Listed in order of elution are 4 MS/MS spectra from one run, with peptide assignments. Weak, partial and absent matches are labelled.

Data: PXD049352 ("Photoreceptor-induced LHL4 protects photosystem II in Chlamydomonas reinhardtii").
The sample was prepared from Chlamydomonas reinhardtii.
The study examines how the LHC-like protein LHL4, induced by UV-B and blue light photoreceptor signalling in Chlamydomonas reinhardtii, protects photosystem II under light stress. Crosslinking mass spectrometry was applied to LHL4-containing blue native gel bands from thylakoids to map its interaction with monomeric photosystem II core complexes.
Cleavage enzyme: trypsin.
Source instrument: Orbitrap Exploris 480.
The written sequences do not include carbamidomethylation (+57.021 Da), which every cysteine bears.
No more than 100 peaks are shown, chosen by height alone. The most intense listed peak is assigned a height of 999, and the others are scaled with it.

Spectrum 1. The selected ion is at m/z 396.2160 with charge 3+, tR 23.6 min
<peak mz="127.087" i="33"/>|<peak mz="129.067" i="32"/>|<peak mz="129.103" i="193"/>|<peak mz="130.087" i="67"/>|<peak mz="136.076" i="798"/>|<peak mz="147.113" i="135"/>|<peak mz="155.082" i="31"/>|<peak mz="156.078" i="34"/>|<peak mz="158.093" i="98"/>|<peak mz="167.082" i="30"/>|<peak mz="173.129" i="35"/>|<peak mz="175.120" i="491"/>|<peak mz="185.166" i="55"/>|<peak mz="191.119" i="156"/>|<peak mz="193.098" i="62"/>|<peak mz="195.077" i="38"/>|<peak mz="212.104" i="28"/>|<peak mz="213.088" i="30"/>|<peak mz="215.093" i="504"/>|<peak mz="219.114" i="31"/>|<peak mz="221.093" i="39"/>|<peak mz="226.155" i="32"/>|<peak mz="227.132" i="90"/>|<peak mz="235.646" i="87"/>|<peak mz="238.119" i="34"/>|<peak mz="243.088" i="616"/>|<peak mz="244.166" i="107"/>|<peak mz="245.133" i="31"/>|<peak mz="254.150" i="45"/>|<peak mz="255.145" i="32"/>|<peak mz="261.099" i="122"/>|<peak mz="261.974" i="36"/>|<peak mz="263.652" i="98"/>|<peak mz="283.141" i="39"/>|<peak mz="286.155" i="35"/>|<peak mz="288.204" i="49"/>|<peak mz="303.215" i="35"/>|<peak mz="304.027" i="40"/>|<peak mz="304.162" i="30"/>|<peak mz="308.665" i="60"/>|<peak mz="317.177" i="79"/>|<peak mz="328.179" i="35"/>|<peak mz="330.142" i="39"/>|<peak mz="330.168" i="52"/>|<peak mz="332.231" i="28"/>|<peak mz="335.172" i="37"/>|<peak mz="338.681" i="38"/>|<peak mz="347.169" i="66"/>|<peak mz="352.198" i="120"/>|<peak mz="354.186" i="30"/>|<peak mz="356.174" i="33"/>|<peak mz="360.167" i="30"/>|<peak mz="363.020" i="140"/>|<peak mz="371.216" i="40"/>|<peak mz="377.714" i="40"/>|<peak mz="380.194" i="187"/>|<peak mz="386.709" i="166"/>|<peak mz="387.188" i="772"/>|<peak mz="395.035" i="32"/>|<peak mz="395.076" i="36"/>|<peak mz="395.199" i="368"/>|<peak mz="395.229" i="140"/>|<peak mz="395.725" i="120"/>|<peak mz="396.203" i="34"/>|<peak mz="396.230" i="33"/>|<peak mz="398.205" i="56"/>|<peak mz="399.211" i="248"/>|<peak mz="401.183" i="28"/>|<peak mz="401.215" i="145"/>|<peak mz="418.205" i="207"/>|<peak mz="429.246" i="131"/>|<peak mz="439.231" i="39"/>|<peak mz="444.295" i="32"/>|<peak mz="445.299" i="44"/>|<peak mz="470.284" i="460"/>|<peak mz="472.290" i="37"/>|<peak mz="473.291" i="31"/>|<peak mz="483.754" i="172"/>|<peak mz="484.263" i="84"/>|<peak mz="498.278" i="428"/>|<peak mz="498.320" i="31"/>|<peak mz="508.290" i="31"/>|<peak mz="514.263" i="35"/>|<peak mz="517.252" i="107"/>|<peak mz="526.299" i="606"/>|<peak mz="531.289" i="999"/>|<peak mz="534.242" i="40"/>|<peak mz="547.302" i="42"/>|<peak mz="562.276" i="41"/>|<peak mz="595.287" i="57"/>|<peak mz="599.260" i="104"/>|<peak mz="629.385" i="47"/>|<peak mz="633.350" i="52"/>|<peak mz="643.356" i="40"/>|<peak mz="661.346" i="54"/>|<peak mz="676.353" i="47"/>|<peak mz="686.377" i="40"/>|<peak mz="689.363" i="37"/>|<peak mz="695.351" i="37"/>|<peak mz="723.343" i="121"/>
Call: GRGQVYPD[Dehydrated]GKK
Estimated probability: 90%
Calculated mass: 1185.6255 Da | Intensity explained: 30% | From protein: Cytochrome f (petA, P23577) | Precursor neutral mass: 1185.626 Da
Peak assignments:
ion	m/z
Imm-Y	136.076
y5	526.299
a5	470.284
b5	498.278
b4	399.211
y1-H2O	129.103
internal PD[Dehydrated]GK	380.194
y1	147.113
y4	429.246
y5^2+	263.652
y1-NH3	130.087
b6	661.346
a6	633.350
a4	371.216
internal D[Dehydrated]GK	283.141
y6	689.363
y5-H2O	508.290
y3	332.231

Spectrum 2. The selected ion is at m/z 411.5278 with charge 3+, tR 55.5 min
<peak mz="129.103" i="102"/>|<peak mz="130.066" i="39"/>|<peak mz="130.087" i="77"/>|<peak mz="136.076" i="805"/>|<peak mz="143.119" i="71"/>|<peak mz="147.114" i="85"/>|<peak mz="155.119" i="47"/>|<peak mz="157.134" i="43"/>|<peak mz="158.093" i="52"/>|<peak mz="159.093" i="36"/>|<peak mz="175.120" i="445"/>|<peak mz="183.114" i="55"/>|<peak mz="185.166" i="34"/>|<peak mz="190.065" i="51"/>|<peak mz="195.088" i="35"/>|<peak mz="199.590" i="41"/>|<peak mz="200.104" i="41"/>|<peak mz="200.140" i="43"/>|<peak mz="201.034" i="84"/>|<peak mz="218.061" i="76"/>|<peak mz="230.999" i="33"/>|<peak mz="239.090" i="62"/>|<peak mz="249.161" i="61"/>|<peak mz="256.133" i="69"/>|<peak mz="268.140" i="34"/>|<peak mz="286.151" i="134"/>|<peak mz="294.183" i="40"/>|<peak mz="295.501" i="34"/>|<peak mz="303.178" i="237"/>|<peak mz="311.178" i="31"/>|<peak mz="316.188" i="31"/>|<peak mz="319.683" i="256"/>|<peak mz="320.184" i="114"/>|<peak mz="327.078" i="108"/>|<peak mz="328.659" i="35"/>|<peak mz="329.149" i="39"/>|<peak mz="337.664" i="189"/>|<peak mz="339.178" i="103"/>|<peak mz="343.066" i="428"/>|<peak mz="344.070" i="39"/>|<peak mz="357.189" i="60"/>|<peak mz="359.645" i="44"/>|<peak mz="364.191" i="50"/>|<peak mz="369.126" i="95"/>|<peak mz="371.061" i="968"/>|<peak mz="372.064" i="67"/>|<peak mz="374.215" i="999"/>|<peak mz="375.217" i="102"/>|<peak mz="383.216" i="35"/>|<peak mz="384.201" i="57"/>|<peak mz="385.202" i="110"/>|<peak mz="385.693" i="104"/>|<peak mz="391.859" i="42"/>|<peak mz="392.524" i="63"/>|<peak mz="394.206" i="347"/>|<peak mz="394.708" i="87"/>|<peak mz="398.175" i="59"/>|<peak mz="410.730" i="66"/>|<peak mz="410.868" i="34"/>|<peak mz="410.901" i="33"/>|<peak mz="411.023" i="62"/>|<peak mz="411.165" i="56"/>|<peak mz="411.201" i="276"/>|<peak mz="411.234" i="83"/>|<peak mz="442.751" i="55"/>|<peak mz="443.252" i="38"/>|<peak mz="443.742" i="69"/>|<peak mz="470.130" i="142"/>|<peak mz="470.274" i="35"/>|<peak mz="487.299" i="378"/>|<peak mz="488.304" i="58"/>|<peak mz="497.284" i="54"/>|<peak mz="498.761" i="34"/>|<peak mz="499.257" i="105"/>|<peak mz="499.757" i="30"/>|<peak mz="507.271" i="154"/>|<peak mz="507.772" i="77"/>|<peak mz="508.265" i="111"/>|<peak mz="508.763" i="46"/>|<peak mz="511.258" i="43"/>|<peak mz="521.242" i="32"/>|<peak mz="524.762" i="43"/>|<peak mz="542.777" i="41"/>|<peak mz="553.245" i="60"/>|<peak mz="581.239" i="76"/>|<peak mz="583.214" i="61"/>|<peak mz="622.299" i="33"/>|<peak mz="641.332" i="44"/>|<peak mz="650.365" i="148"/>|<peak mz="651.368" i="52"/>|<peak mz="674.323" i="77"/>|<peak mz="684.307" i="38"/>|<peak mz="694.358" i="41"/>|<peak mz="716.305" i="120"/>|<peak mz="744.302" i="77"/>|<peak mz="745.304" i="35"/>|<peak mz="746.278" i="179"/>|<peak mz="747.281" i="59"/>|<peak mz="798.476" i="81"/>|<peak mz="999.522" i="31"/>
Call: GCEVLYIAQR, carrying an aluminium ion in place of three protons (+23.958 Da) at an undetermined site
Estimated probability: 90%
From protein: Uncharacterized protein (CHLRE_01g010400v5, A8HP72) | Precursor neutral mass: 1231.562 Da
Peak assignments:
ion	m/z
y3	374.215
b3	371.061
Imm-Y	136.076
y1	175.120
a3	343.066
y4	487.299
y2	303.178
b6	746.278
y5	650.365
b4	470.130
y2-NH3	286.151
y8^2+	508.265
y8-H2O^2+	499.257
y8^3+	339.178
y3 isotope	375.217
b2	218.061
b3 isotope	372.064
y9^3+	392.524
b5	583.214
y3-NH3	357.189
b6 isotope	747.281
y4 isotope	488.304
y1-NH3	158.093
y5 isotope	651.368
a2	190.065
y8^2+ isotope	508.763
internal AQ	200.104
a3 isotope	344.070
y4-NH3	470.274
y8-H2O^2+ isotope	499.757

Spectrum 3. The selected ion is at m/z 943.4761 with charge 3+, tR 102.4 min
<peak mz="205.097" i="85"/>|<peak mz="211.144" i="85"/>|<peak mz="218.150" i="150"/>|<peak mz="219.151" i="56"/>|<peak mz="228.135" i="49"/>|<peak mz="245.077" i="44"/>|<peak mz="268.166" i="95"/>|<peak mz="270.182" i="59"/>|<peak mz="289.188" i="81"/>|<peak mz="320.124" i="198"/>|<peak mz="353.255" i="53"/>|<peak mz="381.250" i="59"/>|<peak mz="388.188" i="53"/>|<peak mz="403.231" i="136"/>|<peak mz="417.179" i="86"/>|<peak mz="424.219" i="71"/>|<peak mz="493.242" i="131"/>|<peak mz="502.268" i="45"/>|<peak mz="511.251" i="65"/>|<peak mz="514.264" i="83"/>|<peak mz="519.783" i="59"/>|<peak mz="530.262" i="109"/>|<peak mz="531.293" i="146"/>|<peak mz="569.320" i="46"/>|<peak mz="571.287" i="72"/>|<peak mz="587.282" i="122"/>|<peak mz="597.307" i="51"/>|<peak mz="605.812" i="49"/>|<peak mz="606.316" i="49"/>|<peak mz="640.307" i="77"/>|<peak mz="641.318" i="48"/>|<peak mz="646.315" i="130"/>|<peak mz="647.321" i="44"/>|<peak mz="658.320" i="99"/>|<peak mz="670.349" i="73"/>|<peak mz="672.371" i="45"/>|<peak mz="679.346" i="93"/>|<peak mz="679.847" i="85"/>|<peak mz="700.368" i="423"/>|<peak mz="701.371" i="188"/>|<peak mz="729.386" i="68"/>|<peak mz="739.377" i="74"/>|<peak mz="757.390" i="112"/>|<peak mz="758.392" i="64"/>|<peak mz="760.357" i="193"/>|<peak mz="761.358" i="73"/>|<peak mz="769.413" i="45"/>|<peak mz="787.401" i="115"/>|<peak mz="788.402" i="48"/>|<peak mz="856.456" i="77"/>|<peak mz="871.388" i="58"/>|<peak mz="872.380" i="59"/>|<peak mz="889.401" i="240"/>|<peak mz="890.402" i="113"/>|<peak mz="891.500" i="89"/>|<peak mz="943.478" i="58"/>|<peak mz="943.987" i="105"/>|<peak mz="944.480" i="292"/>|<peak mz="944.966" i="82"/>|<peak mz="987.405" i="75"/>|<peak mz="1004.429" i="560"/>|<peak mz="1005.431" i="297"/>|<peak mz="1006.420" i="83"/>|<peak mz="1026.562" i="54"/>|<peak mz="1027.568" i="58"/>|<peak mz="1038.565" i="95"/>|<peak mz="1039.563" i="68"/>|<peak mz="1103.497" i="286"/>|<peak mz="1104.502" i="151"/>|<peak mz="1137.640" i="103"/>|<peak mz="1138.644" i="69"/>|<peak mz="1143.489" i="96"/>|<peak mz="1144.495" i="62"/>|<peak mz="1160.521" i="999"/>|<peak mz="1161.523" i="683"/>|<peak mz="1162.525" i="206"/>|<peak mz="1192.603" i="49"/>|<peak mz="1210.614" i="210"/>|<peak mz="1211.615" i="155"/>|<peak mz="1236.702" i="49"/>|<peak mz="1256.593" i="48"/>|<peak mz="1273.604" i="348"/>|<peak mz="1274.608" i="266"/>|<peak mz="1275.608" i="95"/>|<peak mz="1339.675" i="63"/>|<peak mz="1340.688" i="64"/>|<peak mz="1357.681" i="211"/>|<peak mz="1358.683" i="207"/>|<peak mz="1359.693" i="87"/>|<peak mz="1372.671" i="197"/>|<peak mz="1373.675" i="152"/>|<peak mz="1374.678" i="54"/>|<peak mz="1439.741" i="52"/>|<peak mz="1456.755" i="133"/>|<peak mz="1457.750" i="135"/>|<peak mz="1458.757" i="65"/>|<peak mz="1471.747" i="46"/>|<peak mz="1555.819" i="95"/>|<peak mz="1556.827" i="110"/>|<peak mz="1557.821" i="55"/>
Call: GFDPLGLSKPSE[Dehydrated]FVVIGVDENDQNAAK
Estimated probability: 60%
Also possible: GFDPLGLSKPS[Dehydrated]EFVVIGVDENDQNAAK, 25%; something unlisted, 15%
The doubt is over which residue is modified.
From protein: Chlorophyll a-b binding protein CP29 (Lhcb4, Q93WD2) | Precursor neutral mass: 2827.406 Da
Peak assignments under the best match:
ion	m/z
y11	1160.521
y11 isotope	1161.523
y9	1004.429
b7	700.368
y12	1273.604
y9 isotope	1005.431
y10	1103.497
y12 isotope	1274.608
y8	889.401
b13	1357.681
b12	1210.614
b13 isotope	1358.683
y11 2nd isotope	1162.525
b3	320.124
y13	1372.671
y7	760.357
b7 isotope	701.371
b12 isotope	1211.615
y13 isotope	1373.675
y10 isotope	1104.502
y2	218.150
y5	531.293
y4	403.231
b14 isotope	1457.750
b14	1456.755
y6	646.315
b6	587.282
b8	787.401
y8 isotope	890.402
b15 isotope	1556.827
b5	530.262
y11-NH3	1143.489
b15	1555.819
internal PLG	268.166
y12 2nd isotope	1275.608
b13^2+	679.346
b13 2nd isotope	1359.693
b4	417.179
internal PL	211.144
b2	205.097
b13^2+ isotope	679.847
y5-NH3	514.264
y3	289.188
y9-NH3	987.405
y7 isotope	761.358
internal KPSE[Dehydrated]	424.219
b14 2nd isotope	1458.757
b13-H2O isotope	1340.688
b13-H2O	1339.675
y11-NH3 isotope	1144.495
internal PLGL	381.250
internal VIG	270.182
y8-NH3	872.380
precursor^3+	943.478
y8-H2O	871.388
y2 isotope	219.151
b15 2nd isotope	1557.821
y13 2nd isotope	1374.678
b12^2+ isotope	606.316
b12^2+	605.812
b12-H2O	1192.603
b8 isotope	788.402
y14	1471.747
b15-H2O^2+	769.413
a7	672.371
a5	502.268
internal DE	245.077
y6 isotope	647.321

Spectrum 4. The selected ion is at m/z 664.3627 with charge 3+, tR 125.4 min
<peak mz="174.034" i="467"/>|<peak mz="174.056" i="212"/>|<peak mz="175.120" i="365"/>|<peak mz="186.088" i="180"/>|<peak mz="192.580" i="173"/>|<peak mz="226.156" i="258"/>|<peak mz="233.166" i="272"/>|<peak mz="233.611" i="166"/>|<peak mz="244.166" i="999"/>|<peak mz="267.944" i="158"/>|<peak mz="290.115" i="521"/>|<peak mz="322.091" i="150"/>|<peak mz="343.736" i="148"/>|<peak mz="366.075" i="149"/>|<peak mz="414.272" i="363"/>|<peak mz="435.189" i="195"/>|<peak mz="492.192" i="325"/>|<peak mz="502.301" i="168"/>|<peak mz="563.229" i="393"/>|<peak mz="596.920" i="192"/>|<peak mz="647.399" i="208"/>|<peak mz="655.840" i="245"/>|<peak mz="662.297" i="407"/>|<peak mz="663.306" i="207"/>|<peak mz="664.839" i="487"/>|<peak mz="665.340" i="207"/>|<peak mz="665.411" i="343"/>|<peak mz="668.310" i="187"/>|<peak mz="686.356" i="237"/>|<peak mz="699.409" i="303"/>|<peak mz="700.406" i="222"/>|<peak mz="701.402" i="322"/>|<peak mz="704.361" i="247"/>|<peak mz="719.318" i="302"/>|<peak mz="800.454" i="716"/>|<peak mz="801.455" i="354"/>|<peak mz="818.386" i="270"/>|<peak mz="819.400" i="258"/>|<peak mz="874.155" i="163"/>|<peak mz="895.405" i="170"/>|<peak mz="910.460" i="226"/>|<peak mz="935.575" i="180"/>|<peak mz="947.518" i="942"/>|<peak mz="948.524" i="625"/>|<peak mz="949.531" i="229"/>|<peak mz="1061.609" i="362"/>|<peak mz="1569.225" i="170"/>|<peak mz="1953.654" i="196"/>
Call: W[Dioxidation]AMAAVVGILFTDAVGLPK
Estimated probability: 85%
Also possible: something unlisted, 15%
Calculated mass: 1990.0598 Da | Intensity explained: 49% | From protein: Chlorophyll a-b binding protein, chloroplastic (CHLRE_12g508750v5, A8IKC8) | Precursor neutral mass: 1990.066 Da
Peak assignments:
ion	m/z
y2	244.166
y9	947.518
y8	800.454
y9 isotope	948.524
b2	290.115
b6	662.297
b5	563.229
y4	414.272
y8 isotope	801.455
b4	492.192
y7	699.409
b8	818.386
y2-H2O	226.156
y9 2nd isotope	949.531
b6 isotope	663.306
internal FTDA	435.189